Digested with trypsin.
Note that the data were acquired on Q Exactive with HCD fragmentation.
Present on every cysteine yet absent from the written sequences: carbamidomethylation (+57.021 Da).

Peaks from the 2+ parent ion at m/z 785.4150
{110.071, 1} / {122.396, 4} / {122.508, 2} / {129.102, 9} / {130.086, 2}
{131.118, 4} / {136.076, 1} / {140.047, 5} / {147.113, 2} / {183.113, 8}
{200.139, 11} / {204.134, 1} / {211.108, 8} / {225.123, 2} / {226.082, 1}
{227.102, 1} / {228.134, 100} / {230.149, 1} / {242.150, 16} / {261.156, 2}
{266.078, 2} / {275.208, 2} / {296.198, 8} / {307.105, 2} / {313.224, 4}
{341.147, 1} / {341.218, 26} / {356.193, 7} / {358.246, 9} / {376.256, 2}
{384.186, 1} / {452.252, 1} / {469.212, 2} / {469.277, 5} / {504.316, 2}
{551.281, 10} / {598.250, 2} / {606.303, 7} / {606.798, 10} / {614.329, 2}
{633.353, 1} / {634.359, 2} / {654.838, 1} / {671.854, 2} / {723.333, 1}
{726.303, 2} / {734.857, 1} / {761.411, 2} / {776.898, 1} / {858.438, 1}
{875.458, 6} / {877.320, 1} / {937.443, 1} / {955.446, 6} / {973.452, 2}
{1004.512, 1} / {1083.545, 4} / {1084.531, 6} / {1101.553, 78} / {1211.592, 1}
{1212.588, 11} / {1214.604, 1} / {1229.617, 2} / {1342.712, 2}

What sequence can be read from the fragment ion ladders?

The neutral mass calculated from the precursor m/z 785.4150 and charge 2+ is 1568.815 Da.

From the C-terminus, the y series, with water plus one proton (19.018) as its origin:
y1 147.113: +128.095 = K
y2 275.208: +128.095 = K
y3 376.256: +101.048 = T
y4 504.316: +128.060 = Q
y5 633.353: +129.037 = E
y6 761.411: +128.058 = Q
y7 875.458: +114.047 = N
y9 1101.553: +226.095 = maybe E + P; order not shown
y10 1229.617: +128.064 = Q
MH+ - last y ion: 340.21 = an unresolved gap

From the N-terminus, the b series, with one proton (1.007) as its origin:
b2 228.134: +227.127 = maybe A + R, or L/I + N, or Q + V; order not shown
b3 341.218: +113.084 = L/I
b4 469.277: +128.059 = Q

That gives [gap 227.127]LQ[gap 226.095]NQEQTKK; these steps do not settle the rest. Mass does not tell L from I, so L stands for either.

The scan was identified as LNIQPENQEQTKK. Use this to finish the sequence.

227.127: LN, 227.127 by calculation
226.095: PE, 226.095 by calculation
The whole peptide comes to 1568.816 Da, against 1568.815 measured.

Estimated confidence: very strong, 99%
Peaks accounted for: 228.134 (b2), 1101.553 (y9), 341.218 (b3), 242.150 (int(IQ)), 200.139 (a2), 1212.588 (y10-NH3), 606.798 (y10-NH3++), 551.281 (y9++), 358.246 (y3-H2O), 129.102 (y1-H2O), 211.108 (b2-NH3), 356.193 (int(NIQ)), 606.303 (y10-H2O++), 1084.531 (y9-NH3), 875.458 (y7), 469.277 (b4), 313.224 (a3), 1083.545 (y9-H2O), 147.113 (y1), 1229.617 (y10), 504.316 (y4), 598.250 (int(PENQE)), 671.854 (y11++), 726.303 (int(PENQEQ)), 275.208 (y2), 130.086 (y1-NH3), 761.411 (y6), 376.256 (y3), 452.252 (b4-NH3), 633.353 (y5), 776.898 (prec-NH3++), 341.147 (int(PEN)), 858.438 (y7-NH3), 1211.592 (y10-H2O), 230.149 (int(TK)), 227.102 (int(PE))